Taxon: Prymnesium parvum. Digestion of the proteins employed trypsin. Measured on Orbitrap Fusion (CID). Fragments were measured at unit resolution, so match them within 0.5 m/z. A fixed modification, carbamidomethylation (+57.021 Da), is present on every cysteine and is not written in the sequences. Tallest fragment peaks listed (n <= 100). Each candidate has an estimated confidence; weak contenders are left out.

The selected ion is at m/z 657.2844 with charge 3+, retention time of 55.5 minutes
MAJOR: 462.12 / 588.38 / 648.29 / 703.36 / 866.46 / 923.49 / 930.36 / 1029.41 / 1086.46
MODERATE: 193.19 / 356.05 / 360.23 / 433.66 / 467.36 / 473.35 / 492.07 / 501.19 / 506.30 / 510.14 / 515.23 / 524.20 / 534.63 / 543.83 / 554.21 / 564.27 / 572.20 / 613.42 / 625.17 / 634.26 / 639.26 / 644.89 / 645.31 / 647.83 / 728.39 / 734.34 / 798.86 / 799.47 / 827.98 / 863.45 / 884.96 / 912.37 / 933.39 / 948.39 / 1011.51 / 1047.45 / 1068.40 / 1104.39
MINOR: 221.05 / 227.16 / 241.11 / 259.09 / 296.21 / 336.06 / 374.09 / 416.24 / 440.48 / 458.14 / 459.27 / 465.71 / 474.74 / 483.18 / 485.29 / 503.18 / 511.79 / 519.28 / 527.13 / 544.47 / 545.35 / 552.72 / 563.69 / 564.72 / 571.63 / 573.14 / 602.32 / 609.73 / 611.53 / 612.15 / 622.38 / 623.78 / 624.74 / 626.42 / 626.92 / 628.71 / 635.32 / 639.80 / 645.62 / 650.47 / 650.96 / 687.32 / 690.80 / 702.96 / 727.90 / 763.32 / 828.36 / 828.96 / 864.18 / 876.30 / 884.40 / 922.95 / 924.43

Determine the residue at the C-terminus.
It is lysine (K).

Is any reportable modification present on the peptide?
No reportable modification.

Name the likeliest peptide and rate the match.
EDEESKDDVGYDDIGGVK (prob. 99%)

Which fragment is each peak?
356.05 → b3-H2O
360.23 → y4
374.09 → b3
433.66 → y8++
462.12 → y9++
473.35 → y5
503.18 → b4
511.79 → y10++
515.23 → b9-H2O++
524.20 → b9++
543.83 → b10-H2O++
552.72 → b10++
572.20 → b5-H2O
588.38 → y6
634.26 → b11++
703.36 → y7
734.34 → y14++
798.86 → y15++
866.46 → y8
923.49 → y9
924.43 → y9 M+1
930.36 → b8-H2O
948.39 → b8
1029.41 → b9-H2O
1047.45 → b9
1086.46 → b10-H2O
1104.39 → b10

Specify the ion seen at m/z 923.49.
Ion: y9. m/z: 923.49. Corresponds to the last 9 residues (GYDDIGGVK), charge 1+.

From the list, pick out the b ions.
b3, b4, b8, b9, b10 and b11.